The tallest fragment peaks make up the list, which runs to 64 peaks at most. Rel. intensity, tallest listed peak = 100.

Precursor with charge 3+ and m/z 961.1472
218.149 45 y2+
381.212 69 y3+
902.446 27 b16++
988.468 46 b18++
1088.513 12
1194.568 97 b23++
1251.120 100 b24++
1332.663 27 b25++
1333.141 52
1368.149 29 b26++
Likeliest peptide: VLLAEAYREAEETRGDGDAQAAAIYAK (0.60)
Observed mass: 2880.420 Da

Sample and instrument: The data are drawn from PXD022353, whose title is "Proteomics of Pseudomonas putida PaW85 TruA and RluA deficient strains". The sample was prepared from Pseudomonas putida KT2440. Experimental condition: strain: PaW85 (KT2440 isogenic); material: whole cells; genotype: rluA deletion; medium: M9 glucose + casamino acids; time: mid-log phase. Proteins were proteolysed with trypsin. Spectra were acquired on LTQ Orbitrap XL.